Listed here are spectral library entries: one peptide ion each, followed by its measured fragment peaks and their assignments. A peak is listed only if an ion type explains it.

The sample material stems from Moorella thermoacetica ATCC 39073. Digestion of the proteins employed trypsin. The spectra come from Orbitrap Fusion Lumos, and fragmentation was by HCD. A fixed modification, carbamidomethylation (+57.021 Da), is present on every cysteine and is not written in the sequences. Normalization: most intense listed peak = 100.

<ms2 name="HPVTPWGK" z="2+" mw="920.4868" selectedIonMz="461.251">
<mz>129.103 130.087 147.113 186.124 187.108 204.135 235.119 316.177 390.214 392.721 417.229 435.236 452.246 487.267 588.316 687.384 700.357 784.436</mz>
<relInt>41.4 23.4 32.7 16.8 14.2 44.4 38.2 32.2 17.9 29.4 13.9 18.5 41.2 100.0 48.3 21.9 15.0 70.9</relInt>
<label>"y1-18" "y1-17" "y1" "y2-18" "y2-17" "y2" "b2" "b3-18" "y3" "y7^2+" "b4-18" "b4" "precursor-18^2+" "y4" "y5" "y6" "b6-18" "y7"</label>
</ms2>
How sure: 99%

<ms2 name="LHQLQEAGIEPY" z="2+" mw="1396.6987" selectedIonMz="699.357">
<mz>110.071 136.076 182.081 251.150 279.134 379.208 749.389 820.426 877.444 990.530 1101.557 1119.584 1120.587</mz>
<relInt>12.6 14.1 12.6 8.2 100.0 16.4 7.0 6.7 16.4 12.5 5.6 9.9 10.4</relInt>
<label>"H immonium" "Y immonium" "y1" "b2" "y2" "b3" "b6" "b7" "b8" "b9" "b10-18" "b10" "b10 isotope"</label>
</ms2>
How sure: 99%

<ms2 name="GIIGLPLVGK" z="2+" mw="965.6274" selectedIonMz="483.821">
<mz>129.102 143.118 147.113 171.113 204.134 284.197 303.203 310.213 341.221 381.251 513.340 626.421 683.446 796.528</mz>
<relInt>10.7 82.4 9.5 22.2 13.2 9.1 21.4 12.2 10.5 10.8 80.1 20.1 100.0 51.9</relInt>
<label>"y1-18" "a2" "y1" "b2" "y2" "b3" "y3" "int PLV" "b4" "int IGLP" "y5" "y6" "y7" "y8"</label>
</ms2>
How sure: 99%